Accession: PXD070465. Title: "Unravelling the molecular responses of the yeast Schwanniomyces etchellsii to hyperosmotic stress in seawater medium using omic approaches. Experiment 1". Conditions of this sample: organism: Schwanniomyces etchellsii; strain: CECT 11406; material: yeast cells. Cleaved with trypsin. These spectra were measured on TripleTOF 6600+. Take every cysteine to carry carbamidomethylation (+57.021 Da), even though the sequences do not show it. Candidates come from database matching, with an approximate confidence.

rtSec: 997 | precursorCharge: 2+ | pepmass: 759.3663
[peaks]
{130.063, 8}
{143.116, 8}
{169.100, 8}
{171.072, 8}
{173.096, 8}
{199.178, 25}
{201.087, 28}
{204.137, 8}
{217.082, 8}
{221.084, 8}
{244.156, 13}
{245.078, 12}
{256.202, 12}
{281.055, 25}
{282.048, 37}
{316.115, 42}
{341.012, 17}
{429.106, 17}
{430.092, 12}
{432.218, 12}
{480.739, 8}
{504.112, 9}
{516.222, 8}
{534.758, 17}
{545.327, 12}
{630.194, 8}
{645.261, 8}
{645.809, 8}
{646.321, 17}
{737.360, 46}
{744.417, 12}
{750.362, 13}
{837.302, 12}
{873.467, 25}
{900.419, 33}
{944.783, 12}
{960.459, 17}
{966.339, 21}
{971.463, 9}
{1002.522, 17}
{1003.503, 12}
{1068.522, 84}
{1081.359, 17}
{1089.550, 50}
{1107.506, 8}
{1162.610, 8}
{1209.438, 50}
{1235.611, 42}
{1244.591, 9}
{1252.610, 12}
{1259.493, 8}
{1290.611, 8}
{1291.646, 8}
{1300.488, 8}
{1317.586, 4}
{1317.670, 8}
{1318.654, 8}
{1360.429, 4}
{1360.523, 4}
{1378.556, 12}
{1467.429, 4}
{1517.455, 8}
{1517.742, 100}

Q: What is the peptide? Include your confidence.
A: AEDLSEENQELLK - very strong

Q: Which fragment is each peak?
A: 201.09 b2, 316.12 b3, 516.22 b5, 645.26 b6, 744.42 y6, 750.36 precursor-H2O^2, 873.47 y7, 1002.52 y8, 1089.55 y9, 1317.67 y11, 1517.74 precursor

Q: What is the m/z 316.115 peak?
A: At m/z 316.115 the ion is b3, which denotes the first 3 residues (AED), charge 1+.